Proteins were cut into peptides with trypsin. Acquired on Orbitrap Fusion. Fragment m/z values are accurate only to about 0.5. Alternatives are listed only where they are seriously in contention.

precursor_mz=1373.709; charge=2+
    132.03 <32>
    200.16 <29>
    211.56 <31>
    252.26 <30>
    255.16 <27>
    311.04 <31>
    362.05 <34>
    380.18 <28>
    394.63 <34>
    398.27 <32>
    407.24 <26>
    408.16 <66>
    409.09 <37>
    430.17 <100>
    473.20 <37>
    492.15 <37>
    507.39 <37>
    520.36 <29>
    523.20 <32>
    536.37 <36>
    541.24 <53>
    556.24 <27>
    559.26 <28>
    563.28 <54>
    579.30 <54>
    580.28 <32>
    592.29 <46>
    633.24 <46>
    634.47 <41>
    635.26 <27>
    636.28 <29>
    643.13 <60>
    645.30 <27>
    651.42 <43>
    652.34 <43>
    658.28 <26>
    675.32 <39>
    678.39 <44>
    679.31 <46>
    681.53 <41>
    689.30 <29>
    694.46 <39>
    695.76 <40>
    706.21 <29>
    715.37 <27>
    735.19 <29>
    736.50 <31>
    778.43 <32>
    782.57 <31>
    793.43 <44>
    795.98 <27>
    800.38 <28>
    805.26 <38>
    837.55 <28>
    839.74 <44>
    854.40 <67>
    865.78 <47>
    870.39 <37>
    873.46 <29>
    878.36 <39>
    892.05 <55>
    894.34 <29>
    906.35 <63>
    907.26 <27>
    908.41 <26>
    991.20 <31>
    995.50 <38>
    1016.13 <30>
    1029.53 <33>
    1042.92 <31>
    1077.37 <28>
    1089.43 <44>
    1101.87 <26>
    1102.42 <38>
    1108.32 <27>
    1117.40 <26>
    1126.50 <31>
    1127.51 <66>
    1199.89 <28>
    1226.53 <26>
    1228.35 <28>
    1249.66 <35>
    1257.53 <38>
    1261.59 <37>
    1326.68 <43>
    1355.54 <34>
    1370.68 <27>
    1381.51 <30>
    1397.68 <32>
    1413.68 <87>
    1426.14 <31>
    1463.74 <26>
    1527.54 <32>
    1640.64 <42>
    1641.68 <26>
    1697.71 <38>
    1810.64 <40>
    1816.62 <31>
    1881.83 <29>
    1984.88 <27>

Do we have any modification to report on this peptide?
No, none.

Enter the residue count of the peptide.
Peptide length = 27 residues.

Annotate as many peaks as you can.
579.30 -> y5 | 678.39 -> y6 +V | 793.43 -> y7 +D | 894.34 -> y8 +T | 995.50 -> y9 +T | 1126.50 -> y10 +M | 1326.68 -> y12 +AE | 1413.68 -> y13 +S | 1527.54 -> y14 +N | 1640.64 -> y15 +L | 1697.71 -> y16 +G | 1881.83 -> y18 +AL | 651.42 -> b7 | 837.55 -> a9 | 1641.68 -> y15 iso1

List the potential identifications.
LPGAPNTITALGLNSAEMTTDVGAIYR
Assignment confidence: confident, 99%

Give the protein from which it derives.
Photosystem II assembly protein Ycf48 (ycf48, Q10YT1), residues 130 to 156.